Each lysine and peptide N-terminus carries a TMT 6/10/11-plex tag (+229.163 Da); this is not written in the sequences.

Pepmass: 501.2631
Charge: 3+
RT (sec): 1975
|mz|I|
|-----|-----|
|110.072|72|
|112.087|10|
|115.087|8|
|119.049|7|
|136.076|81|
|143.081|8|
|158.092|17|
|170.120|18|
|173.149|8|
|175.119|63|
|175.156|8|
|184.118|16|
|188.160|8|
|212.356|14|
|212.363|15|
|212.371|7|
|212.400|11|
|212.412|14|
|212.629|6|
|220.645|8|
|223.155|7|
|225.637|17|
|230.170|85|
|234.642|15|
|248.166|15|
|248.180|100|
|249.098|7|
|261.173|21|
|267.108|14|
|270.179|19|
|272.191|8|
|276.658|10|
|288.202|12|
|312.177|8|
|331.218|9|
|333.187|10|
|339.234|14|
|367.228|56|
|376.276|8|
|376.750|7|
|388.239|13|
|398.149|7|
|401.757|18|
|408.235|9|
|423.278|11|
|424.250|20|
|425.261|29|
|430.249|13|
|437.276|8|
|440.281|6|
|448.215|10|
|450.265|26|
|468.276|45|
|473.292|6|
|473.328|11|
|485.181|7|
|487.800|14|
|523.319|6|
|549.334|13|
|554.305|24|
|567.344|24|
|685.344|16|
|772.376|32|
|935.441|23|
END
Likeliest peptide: HTVYSMEHIR
Conf.: 0.99
Mods: only the fixed ones
Formula: C63[13C]4H105N18[15N]O18S
Monoisotopic mass: 1500.7710 Da
Protein match: Actinin alpha 3 (ACTN3, E7D103)
Protein's organism: Equus caballus
Order not fixed by the main ion series: none
Assigned peaks:
imm(H)	110.072
imm(R-NH3)	112.087
imm(Y)	136.076
y1-NH3	158.092
y1	175.119
b1(2+)	184.118
b2-H2O(2+)	225.637
cleaved tag	230.170
b2(2+)	234.642
internal EH-H2O	249.098
internal EH	267.108
y2	288.202
a1	339.234
b1	367.228
internal MEH	398.149
y3-NH3	408.235
y3	425.261
a2	440.281
b2-H2O	450.265
b2	468.276
internal SMEH	485.181
b3-H2O	549.334
y4	554.305
b3	567.344
y5	685.344
y6	772.376
y7	935.441

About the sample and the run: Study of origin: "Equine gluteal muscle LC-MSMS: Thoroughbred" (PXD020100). The sample originates from Equus caballus. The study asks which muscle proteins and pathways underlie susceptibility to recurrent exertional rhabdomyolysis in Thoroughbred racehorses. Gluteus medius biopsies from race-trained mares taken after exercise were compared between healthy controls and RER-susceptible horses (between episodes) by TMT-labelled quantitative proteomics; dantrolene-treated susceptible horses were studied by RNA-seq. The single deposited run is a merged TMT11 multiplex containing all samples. Snap-frozen gluteus medius lysed in RIPA with protease inhibitors, FASP trypsin digestion, TMT11 labelling, fractionation, 125 min PepMap RSLC nanoLC, Q Exactive HF-X, top-20 HCD (120k MS1, 45k MS2). Conditions of this sample: strain: Thoroughbred; material: gluteus medius muscle; mixed groups: 5 RER-susceptible and 5 control horses in one TMT11 multiplex. Proteins were subjected to digestion with trypsin.